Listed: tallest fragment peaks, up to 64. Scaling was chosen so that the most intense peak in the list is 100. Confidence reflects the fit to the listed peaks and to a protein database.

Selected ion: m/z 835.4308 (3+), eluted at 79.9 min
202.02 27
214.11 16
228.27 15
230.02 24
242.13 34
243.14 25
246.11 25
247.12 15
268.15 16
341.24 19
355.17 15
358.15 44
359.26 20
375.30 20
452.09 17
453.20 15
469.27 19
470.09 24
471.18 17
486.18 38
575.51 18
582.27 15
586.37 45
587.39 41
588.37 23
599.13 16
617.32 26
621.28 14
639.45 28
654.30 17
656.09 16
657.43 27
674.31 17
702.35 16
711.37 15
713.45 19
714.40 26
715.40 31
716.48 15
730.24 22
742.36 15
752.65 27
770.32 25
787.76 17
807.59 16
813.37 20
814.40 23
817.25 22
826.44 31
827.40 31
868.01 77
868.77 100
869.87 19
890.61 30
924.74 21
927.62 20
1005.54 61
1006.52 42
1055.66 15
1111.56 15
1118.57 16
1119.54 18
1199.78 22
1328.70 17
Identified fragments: 246.11 y2 | 575.51 y5 | 674.31 y6 | 890.61 y8 | 1005.54 y9 | 1118.57 y10 | 868.01 y16++ | 228.27 b3 | 586.37 b7 | 657.43 b8 | 770.32 b9 | 341.24 y3-H2O | 639.45 b8-H2O | 924.74 y17++ or b11 | 1006.52 y9 isotope
Peptide matches:
- AVGGSLTAIPGLSDM[+15.9949]IDDTVDTIVK | 98%
Mods: oxidation on M15 | Elemental formula: C107H182N26O40S | Matched intensity: 29% | Cleavages seen: 10 of 24 | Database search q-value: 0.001 | Observed mass: 2503.271 Da

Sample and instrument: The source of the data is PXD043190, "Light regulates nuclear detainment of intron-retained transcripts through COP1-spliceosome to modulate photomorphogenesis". In terms of species, the sample is from Arabidopsis thaliana. Sample conditions: genotype: DCS6 overexpression (YFP tag); treatment: immunoprecipitation bait DCS6 (YFP tag). Protein cleavage by trypsin. Fragmentation by HCD; spectra measured on Orbitrap Fusion. Fragment masses are of low resolution, good to about 0.5 m/z.